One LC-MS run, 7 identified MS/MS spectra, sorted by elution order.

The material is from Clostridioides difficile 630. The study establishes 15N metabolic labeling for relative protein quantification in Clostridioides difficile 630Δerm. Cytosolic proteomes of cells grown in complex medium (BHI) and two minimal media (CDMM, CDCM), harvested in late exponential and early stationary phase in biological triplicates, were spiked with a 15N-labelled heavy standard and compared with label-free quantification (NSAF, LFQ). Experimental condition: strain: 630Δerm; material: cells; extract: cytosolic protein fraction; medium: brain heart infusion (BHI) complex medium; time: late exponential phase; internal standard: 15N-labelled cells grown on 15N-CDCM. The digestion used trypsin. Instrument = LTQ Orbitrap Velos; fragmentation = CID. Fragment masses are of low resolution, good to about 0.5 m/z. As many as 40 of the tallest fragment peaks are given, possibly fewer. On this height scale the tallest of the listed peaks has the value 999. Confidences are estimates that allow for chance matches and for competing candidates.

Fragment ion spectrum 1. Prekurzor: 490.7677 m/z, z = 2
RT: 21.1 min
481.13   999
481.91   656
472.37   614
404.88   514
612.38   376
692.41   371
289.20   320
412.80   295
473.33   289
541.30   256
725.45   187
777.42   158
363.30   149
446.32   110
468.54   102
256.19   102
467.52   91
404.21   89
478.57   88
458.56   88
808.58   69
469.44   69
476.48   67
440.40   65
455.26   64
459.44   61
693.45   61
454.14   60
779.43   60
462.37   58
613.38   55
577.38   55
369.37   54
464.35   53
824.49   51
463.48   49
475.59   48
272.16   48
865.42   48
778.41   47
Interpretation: GVVIAHDNR (99%)
Fragment matches: {"289.20": "y2", "404.21": "y3", "541.30": "y4", "612.38": "y5", "725.45": "y6", "363.30": "y6++", "824.49": "y7", "412.80": "y7++", "462.37": "y8++", "256.19": "b3", "369.37": "b4", "440.40": "b5", "577.38": "b6", "692.41": "b7", "272.16": "y2-NH3", "613.38": "y5 isotope", "693.45": "b7 isotope"}

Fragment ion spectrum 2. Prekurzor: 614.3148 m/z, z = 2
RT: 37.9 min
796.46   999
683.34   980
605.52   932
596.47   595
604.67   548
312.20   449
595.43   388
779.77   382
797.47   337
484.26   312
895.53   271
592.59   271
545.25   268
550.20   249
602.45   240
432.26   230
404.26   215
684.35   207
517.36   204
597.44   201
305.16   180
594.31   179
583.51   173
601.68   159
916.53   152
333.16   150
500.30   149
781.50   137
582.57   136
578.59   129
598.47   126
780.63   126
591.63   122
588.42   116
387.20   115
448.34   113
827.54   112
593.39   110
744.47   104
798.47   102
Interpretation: AGGFVLAQGDHR (99%)
Fragment matches: {"312.20": "y2", "484.26": "y4", "683.34": "y6", "796.46": "y7", "895.53": "y8", "448.34": "y8++", "333.16": "b4", "432.26": "b5", "545.25": "b6", "744.47": "b8", "916.53": "b10", "594.31": "y5-H2O", "305.16": "a4", "404.26": "a5", "517.36": "a6", "588.42": "a7", "605.52": "prec-H2O++", "684.35": "y6 isotope", "797.47": "y7 isotope"}

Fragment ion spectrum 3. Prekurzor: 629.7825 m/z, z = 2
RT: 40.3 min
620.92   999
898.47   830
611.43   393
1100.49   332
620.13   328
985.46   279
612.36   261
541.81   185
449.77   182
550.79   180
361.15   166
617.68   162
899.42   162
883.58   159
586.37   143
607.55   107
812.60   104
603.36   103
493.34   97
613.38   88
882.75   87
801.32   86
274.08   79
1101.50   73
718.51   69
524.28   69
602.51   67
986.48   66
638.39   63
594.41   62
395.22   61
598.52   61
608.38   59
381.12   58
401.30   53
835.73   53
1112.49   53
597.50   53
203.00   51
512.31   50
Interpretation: SADSPYNEFTK (99%)
Fragment matches: {"395.22": "y3", "524.28": "y4", "638.39": "y5", "801.32": "y6", "401.30": "y6++", "898.47": "y7", "449.77": "y7++", "985.46": "y8", "493.34": "y8++", "1100.49": "y9", "550.79": "y9++", "586.37": "y10++", "274.08": "b3", "361.15": "b4", "1112.49": "b10", "541.81": "y9-H2O++", "603.36": "b6-H2O", "620.92": "prec-H2O++", "899.42": "y7 isotope", "986.48": "y8 isotope", "1101.50": "y9 isotope"}

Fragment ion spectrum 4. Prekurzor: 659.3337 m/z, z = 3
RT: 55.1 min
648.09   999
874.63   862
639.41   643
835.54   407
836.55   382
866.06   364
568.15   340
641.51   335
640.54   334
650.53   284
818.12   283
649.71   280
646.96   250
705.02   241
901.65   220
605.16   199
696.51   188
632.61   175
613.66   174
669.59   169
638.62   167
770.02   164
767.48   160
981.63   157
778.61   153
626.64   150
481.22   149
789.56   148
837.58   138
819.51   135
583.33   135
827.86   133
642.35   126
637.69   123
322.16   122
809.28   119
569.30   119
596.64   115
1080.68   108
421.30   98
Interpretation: VEIGPKDIENNQAM(ox)VFR (99%)
Fragment matches: {"322.16": "y2", "421.30": "y3", "568.15": "y4", "639.41": "y5", "767.48": "y6", "789.56": "y13++", "818.12": "y14++", "874.63": "y15++", "626.64": "y16+++", "981.63": "b9", "669.59": "b12++", "705.02": "b13++", "778.61": "b14++", "827.86": "b15++", "901.65": "b16++", "569.30": "y4 isotope", "640.54": "y5 isotope"}

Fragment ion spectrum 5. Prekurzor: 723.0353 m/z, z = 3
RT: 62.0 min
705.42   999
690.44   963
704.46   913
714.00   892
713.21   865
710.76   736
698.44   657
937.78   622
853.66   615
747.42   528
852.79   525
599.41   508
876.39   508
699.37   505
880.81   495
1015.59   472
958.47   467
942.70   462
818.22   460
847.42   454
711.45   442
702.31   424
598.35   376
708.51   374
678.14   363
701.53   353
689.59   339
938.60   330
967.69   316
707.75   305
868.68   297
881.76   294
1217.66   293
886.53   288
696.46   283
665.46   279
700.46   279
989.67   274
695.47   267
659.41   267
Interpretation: GIIFTGGPNSAYLEDSPTISK (90%)
Fragment matches: {"747.42": "y7", "876.39": "y8", "989.67": "y9", "713.21": "y13++", "868.68": "y17++", "942.70": "y18++", "1015.59": "b11", "710.76": "b14++", "967.69": "b19++"}

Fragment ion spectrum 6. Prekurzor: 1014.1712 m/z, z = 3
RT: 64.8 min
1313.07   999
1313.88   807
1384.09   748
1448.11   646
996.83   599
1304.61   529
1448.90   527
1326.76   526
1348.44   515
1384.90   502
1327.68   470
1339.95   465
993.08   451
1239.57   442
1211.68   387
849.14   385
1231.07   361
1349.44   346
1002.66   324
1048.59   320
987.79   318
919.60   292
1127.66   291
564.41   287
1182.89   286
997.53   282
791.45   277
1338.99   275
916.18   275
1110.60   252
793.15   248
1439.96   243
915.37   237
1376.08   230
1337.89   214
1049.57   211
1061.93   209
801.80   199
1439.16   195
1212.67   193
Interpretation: QIQQDISKDAPIYTIDYEQNLM(ox)AAQK (99%)
Fragment matches: {"564.41": "y5", "791.45": "y7", "919.60": "y8", "1048.59": "y9", "1211.68": "y10", "1326.76": "y11", "993.08": "y17++", "1127.66": "b10", "1337.89": "b12", "801.80": "b14++", "915.37": "b16++", "1061.93": "b18++", "1182.89": "b20++", "1239.57": "b21++", "1313.07": "b22++", "1348.44": "b23++", "1384.09": "b24++", "1448.11": "b25++", "1110.60": "b10-NH3", "1049.57": "y9 isotope", "1212.67": "y10 isotope", "1327.68": "y11 isotope"}

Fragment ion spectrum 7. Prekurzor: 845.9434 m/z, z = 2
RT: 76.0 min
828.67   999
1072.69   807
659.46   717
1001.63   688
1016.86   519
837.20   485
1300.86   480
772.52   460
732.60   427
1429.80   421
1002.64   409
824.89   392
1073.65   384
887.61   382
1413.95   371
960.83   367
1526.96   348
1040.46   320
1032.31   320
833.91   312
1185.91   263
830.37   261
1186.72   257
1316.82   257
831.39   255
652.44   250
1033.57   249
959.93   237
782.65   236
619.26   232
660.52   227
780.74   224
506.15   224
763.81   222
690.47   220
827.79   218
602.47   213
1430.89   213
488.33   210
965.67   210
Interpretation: INYDLANDLGNLISR (99%)
Fragment matches: {"602.47": "y5", "659.46": "y6", "772.52": "y7", "887.61": "y8", "1001.63": "y9", "1072.69": "y10", "1185.91": "y11", "1300.86": "y12", "732.60": "y13++", "506.15": "b4", "619.26": "b5", "690.47": "b6", "1316.82": "b12", "1429.80": "b13", "488.33": "b4-H2O or y4", "837.20": "prec-H2O++", "660.52": "y6 isotope", "1002.64": "y9 isotope", "1073.65": "y10 isotope", "1430.89": "b13 isotope"}